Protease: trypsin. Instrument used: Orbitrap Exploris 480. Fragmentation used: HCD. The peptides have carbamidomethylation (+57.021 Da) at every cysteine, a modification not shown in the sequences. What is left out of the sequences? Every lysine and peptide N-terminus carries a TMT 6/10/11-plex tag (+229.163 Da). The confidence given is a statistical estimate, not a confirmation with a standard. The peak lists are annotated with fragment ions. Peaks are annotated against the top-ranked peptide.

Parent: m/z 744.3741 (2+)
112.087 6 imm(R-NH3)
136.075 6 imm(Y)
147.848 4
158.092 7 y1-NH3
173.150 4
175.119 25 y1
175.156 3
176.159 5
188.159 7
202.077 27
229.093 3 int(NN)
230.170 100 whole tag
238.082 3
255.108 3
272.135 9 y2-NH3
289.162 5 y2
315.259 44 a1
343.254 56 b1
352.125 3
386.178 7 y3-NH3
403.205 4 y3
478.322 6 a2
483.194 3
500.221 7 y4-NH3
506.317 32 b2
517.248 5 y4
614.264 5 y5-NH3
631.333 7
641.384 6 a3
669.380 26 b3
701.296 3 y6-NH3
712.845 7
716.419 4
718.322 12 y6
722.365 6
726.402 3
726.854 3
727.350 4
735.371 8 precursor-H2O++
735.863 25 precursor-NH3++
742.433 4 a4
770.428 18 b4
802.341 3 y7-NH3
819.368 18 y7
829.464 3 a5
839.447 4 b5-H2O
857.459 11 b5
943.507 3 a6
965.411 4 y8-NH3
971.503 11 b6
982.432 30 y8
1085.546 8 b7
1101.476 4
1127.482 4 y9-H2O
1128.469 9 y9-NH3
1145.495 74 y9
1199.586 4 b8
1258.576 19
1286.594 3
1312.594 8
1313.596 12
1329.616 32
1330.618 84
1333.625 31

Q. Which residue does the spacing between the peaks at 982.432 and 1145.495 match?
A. Measured gap 163.063 versus residue mass 163.063: a match to tyrosine (Y).

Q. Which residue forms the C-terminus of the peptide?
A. Arginine (R).

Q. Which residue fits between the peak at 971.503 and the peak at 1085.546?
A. Gap: 114.043 | Match: asparagine (N) | Residue mass: 114.043

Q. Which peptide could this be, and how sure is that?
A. IYYTSNNNNR, 0.99